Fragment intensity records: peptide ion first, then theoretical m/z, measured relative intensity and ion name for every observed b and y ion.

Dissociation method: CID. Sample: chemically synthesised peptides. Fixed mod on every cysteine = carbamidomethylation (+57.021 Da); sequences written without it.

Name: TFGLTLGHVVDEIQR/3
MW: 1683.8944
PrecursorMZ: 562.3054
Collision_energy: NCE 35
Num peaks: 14
249.123 6 b2
306.145 2 b3
419.229 2 b4
463.758 1 b9 2+
513.293 1 b10 2+
526.778 3 y9 2+
545.304 2 y4
583.320 2 y10 2+
633.844 9 y11 2+
660.331 3 y5
690.382 4 b7
718.896 100 y13 2+
759.400 2 y6
792.431 2 y14 2+

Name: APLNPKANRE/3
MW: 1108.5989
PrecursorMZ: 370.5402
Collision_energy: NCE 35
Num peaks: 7
169.097 2 b2
346.708 100 b7 2+
357.698 3 y6 2+
414.720 4 y7 2+
471.262 31 y8 2+
489.242 2 y4
519.788 26 y9 2+

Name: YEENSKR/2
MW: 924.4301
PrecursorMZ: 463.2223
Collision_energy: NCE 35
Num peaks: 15
175.119 12 y1
252.648 1 y4 2+
293.113 36 b2
303.214 4 y2
317.169 12 y5 2+
376.167 2 b6 2+
381.691 15 y6 2+
390.246 9 y3
422.156 9 b3
504.289 23 y4
536.199 3 b4
623.231 2 b5
633.331 100 y5
751.326 3 b6
762.374 12 y6

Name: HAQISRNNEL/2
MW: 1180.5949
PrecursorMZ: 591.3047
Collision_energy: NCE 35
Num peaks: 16
209.103 43 b2
337.162 10 b3
404.215 4 b7 2+
450.246 15 b4
461.236 11 b8 2+
487.257 1 y8 2+
525.757 100 b9 2+
537.278 2 b5
645.331 6 y5
693.379 5 b6
732.363 40 y6
807.422 4 b7
845.448 41 y7
921.465 4 b8
973.506 81 y8
1044.543 33 y9

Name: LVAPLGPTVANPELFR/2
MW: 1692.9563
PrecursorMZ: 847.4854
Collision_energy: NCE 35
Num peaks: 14
494.334 1 b5
523.785 1 y9 2+
551.355 5 b6
600.822 2 y11 2+
661.367 5 y5
705.891 100 y13 2+
741.409 38 y14 2+
775.410 4 y6
919.561 2 b10
945.515 1 y8
1033.604 2 b11
1143.616 16 y10
1200.637 8 y11
1410.774 3 y13

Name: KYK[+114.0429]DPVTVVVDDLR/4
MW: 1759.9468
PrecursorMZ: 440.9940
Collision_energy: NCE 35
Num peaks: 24
175.119 2 y1
259.632 6 y4 2+
288.203 7 y2
309.166 25 y5 2+
325.169 1 b4 2+
349.194 3 b8 3+
358.701 6 y6 2+
373.695 3 b5 2+
382.217 15 b9 3+
403.230 13 y3
408.235 2 y7 2+
415.240 19 b10 3+
423.229 11 b6 2+
453.582 3 b11 3+
473.753 8 b7 2+
491.924 5 b12 3+
518.257 54 y4
523.287 44 b8 2+
572.822 100 b9 2+
617.325 23 y5
622.356 18 b10 2+
679.869 2 b11 2+
716.394 3 y6
737.383 1 b12 2+

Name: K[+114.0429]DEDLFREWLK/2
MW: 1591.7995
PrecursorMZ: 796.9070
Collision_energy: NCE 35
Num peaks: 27
260.197 8 y2
358.172 18 b2
366.214 1 y5 2+
446.276 17 y3
487.215 10 b3
496.290 14 y7 2+
509.751 2 b7 2+
553.803 6 y8 2+
574.273 12 b8 2+
575.319 15 y4
602.242 42 b4
618.325 43 y9 2+
667.312 32 b9 2+
675.838 10 y10 2+
715.326 22 b5
723.854 100 b10 2+
731.420 31 y5
862.394 8 b6
878.488 20 y6
991.572 70 y7
1018.495 16 b7
1106.599 25 y8
1147.538 32 b8
1235.642 40 y9
1333.617 30 b9
1350.669 4 y10
1446.701 40 b10

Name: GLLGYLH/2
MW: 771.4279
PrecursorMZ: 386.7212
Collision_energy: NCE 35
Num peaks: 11
156.077 1 y1
171.113 33 b2
269.161 3 y2
284.197 31 b3
301.668 34 y5 2+
341.218 6 b4
358.211 23 y6 2+
432.224 8 y3
489.246 72 y4
504.282 3 b5
602.330 100 y5

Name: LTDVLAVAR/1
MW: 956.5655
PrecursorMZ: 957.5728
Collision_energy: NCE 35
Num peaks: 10
416.262 2 y4
429.234 2 b4
529.346 5 y5
542.318 2 b5
613.356 6 b6
628.414 100 y6
712.424 5 b7
743.441 6 y7
783.461 3 b8
844.489 1 y8

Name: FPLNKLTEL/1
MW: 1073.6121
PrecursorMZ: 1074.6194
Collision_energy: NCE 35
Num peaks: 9
472.255 2 b4
600.350 18 b5
603.371 7 y5
713.434 30 b6
717.414 14 y6
814.482 24 b7
830.498 9 y7
927.551 4 y8
943.525 100 b8

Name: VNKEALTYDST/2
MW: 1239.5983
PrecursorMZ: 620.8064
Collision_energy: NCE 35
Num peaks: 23
207.098 7 y2
214.119 5 b2
322.124 12 y3
342.214 5 b3
460.248 1 b8 2+
471.256 18 b4
485.188 32 y4
514.251 1 y9 2+
517.761 15 b9 2+
542.293 33 b5
561.277 44 b10 2+
571.272 9 y10 2+
586.235 73 y5
655.377 100 b6
699.320 29 y6
756.425 54 b7
770.357 14 y7
899.399 8 y8
919.488 29 b8
1027.494 14 y9
1034.515 20 b9
1121.547 4 b10
1141.537 3 y10

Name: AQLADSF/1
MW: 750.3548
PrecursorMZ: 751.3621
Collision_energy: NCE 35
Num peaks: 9
253.118 2 y2
313.187 22 b3
368.145 4 y3
384.224 29 b4
439.182 6 y4
499.251 55 b5
552.266 61 y5
586.283 100 b6
680.325 3 y6

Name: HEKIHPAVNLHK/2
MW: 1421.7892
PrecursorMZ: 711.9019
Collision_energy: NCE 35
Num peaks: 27
267.109 22 b2
284.172 3 y2
371.703 2 b6 2+
395.204 9 b3
456.756 2 b8 2+
458.262 5 y8 2+
508.288 14 b4
511.299 11 y4
514.804 2 y9 2+
570.320 16 b10 2+
578.851 17 y10 2+
610.367 9 y5
638.849 100 b11 2+
643.372 30 y11 2+
645.347 58 b5
681.404 23 y6
742.399 3 b6
778.457 89 y7
813.437 3 b7
912.505 16 b8
915.516 62 y8
1026.548 8 b9
1028.600 33 y9
1139.632 25 b10
1156.695 36 y10
1276.691 6 b11
1285.738 3 y11

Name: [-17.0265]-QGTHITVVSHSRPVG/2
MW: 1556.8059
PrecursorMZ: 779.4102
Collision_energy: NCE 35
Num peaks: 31
272.160 5 y3
370.196 8 y7 2+
407.167 42 b4
410.222 1 b8 2+
419.730 3 y8 2+
428.262 4 y4
469.264 1 y9 2+
515.294 29 y5
519.788 2 y10 2+
520.251 34 b5
565.783 4 b11 2+
576.330 3 y11 2+
621.299 11 b6
643.834 29 b12 2+
644.860 8 y12 2+
652.353 25 y6
692.360 15 b13 2+
695.383 7 y13 2+
720.367 20 b7
723.894 3 y14 2+
739.385 69 y7
741.894 25 b14 2+
819.436 34 b8
838.453 58 y8
906.468 5 b9
937.521 31 y9
1038.569 100 y10
1043.527 4 b10
1130.559 3 b11
1151.653 19 y11
1286.660 15 b12